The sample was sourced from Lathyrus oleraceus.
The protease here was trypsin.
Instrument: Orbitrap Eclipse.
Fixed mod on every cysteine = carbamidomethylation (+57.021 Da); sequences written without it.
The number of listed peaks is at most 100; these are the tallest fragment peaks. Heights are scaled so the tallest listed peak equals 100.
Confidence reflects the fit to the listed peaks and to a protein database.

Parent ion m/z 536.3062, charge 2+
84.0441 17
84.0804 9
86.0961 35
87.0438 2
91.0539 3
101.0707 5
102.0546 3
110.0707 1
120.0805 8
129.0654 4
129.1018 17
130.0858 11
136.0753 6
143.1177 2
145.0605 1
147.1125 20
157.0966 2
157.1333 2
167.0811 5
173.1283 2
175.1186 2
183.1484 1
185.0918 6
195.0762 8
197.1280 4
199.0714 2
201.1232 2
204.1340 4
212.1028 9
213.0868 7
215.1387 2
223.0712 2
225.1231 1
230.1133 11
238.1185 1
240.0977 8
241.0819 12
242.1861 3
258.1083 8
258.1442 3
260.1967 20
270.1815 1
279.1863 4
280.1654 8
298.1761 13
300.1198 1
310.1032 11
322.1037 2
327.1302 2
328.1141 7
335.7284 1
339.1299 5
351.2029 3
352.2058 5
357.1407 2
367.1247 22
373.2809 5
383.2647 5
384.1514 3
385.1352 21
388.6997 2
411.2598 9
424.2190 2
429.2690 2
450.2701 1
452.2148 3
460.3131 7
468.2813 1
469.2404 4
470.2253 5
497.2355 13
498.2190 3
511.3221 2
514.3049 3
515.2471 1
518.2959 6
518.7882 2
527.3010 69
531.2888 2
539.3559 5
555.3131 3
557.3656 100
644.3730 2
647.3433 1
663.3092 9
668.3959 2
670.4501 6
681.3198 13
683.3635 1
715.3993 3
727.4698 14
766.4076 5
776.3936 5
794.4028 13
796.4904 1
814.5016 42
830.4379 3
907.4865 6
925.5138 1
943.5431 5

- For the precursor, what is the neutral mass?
  First m/z − 1.00728, then × 2: 1070.598 Da.

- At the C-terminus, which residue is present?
  It is lysine (K).

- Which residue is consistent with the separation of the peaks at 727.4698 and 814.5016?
  Gap of 87.0318 observed, consistent with residue mass 87.0320 for serine (S).

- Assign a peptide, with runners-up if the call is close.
  QESGLPSILK (prob. 0.99)

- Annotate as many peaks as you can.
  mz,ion
84.0441,imm. E-H2O
84.0804,imm. K-NH3
86.0961,imm. L/I
101.0707,a1
102.0546,imm. E
129.1018,y1-H2O
130.0858,y1-NH3
145.0605,internal-SG
147.1125,y1
157.0966,internal-PS-CO
167.0811,internal-PS-H2O
173.1283,internal-SI-CO
185.0918,internal-PS
201.1232,internal-SI
230.1133,a2
240.0977,b2-H2O
241.0819,b2-NH3
242.1861,y2-H2O
258.1083,b2
258.1442,internal-SGL
260.1967,y2
270.1815,y5-H2O^2+
279.1863,y5^2+
280.1654,internal-LPS-H2O
298.1761,internal-LPS
327.1302,b3-H2O
328.1141,b3-NH3
335.7284,y6^2+
373.2809,y3
384.1514,b4-H2O
385.1352,b4-NH3
411.2598,internal-LPSI
460.3131,y4
497.2355,b5-H2O
498.2190,b5-NH3
515.2471,b5
527.3010,precursor-H2O^2+
539.3559,y5-H2O
557.3656,y5
670.4501,y6
681.3198,b7-H2O
727.4698,y7
794.4028,b8-H2O
796.4904,y8-H2O
814.5016,y8
907.4865,b9-H2O
943.5431,y9